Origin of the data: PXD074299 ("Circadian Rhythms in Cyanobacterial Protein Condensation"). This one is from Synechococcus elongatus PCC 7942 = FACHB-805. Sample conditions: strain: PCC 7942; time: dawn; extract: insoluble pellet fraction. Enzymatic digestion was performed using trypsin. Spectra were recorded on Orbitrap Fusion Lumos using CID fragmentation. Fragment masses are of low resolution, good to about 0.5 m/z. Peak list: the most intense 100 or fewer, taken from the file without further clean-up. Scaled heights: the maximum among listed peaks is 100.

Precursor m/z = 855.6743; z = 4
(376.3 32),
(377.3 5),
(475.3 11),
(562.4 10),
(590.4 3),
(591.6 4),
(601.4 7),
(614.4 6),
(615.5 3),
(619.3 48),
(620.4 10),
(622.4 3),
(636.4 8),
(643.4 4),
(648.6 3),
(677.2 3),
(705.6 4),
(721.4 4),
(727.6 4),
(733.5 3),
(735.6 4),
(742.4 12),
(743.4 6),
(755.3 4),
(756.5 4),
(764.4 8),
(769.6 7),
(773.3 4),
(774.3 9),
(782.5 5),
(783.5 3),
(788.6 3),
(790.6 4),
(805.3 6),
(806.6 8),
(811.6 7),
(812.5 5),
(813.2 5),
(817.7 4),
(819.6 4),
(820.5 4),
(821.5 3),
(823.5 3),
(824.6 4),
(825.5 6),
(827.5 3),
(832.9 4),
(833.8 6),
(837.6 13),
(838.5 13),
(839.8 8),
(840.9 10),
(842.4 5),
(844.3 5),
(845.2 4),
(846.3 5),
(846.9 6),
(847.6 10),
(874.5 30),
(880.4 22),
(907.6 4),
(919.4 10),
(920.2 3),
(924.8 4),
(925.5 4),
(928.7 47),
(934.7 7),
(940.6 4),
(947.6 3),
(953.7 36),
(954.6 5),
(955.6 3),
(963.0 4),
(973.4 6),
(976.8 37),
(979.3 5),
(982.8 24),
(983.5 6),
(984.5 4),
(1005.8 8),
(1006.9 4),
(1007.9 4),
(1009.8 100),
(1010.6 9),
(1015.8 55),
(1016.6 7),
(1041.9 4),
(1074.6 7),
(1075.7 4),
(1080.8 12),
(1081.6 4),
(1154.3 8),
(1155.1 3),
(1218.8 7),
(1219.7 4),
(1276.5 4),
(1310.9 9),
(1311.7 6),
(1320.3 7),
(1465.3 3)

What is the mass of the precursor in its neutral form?
Multiplying (m/z − 1.00728) by 4 gives a neutral mass of 3418.668 Da.

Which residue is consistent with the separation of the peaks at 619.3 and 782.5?
Here the gap is 163.2, a match for tyrosine (Y) with its residue mass of 163.1.

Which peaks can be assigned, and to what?
376.3 (y1 +K[TMT6plex]) | 475.3 (y2 +V) | 562.4 (y3 +S) | 619.3 (y4 +G) | 782.5 (y5 +Y) | 837.6 (y12^2) | 774.3 (b11^2) | 1080.8 (b16^2) | 1154.3 (b17^2 +F) | 880.4 (b20^3 +EDS) | 953.7 (b22^3 +YG) | 982.8 (b23^3 +S) | 1015.8 (b24^3 +V) | 601.4 (y4-H2O) | 377.3 (y1+i) | 620.4 (y4+i) | 783.5 (y5+i)

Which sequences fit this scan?
[TMT6plex]-HHFTVQGAEFYSLHEFFEDSYGSVK[TMT6plex] - confident

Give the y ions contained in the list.
y1, y2, y3, y4, y5 and y12.

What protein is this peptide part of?
DNA protection during starvation protein (dps, Q55024), residues 49 to 73.

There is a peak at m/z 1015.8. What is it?
Assignment for m/z 1015.8: b24^3, i.e. the first 24 residues (HHFTVQGAEFYSLHEFFEDSYGSV), charge 3+.